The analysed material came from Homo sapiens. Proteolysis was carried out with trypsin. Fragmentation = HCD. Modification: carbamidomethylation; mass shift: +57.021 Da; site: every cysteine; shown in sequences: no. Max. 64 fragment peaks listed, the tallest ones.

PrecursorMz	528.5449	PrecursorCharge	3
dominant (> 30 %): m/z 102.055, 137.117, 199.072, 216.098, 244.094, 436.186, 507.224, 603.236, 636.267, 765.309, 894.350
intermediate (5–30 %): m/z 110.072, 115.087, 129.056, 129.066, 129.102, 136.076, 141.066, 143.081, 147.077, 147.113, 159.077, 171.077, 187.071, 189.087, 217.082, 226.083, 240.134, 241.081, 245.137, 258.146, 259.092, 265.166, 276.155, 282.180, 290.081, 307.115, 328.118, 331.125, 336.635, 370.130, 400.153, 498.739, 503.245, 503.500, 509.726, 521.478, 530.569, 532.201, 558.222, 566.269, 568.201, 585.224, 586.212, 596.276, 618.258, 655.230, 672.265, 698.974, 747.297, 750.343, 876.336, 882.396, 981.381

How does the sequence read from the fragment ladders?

The neutral mass calculated from the precursor m/z 528.5449 and charge 3+ is 1582.613 Da.

In the y series, reading runs from the C-terminus and begins at water plus a proton (19.018):
y1 147.113: +128.095 = K
y2 276.155: +129.042 = E
y3 436.186: +160.031 = C(+57.02)
y4 507.224: +71.038 = A
y5 636.267: +129.043 = E
y6 765.309: +129.042 = E
y7 894.350: +129.041 = E
y8 981.381: +87.031 = S
Delta (MH+ - last y): 602.24 = unidentified residues

Series: b; read from: N-terminus; start: a proton (1.007):
b2 244.094: +243.087 = perhaps D + Q, or E + N, or G + W (order unknown)
b3 331.125: +87.031 = S
b5 532.201: +201.076 = perhaps N + S (order unknown)
b6 603.236: +71.035 = A

Sequence with mass gaps: [243.087]S[201.076]ASEEEACEK.

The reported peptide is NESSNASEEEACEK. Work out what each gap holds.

243.087: NE, 243.086 by calculation
201.076: SN, 201.075 by calculation
Whole peptide: calculated 1582.605 Da, measured 1582.613.

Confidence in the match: 0.99
Annotation: 147.113 (y1), 276.155 (y2), 436.186 (y3), 507.224 (y4), 636.267 (y5), 765.309 (y6), 894.350 (y7), 981.381 (y8), 244.094 (b2), 331.125 (b3), 532.201 (b5), 603.236 (b6), 129.102 (y1-H2O), 258.146 (y2-H2O), 618.258 (y5-H2O), 747.297 (y6-H2O), 876.336 (y7-H2O), 226.083 (b2-H2O), 585.224 (b6-H2O), 586.212 (b6-NH3), 672.265 (b7-H2O), 216.098 (a2), 141.066 (internal-AS-H2O), 159.077 (internal-AS), 189.087 (internal-ES-CO), 199.072 (internal-ES-H2O), 217.082 (internal-ES), 241.081 (internal-EE-H2O), 259.092 (internal-EE), 290.081 (internal-CE), 102.055 (immonium E)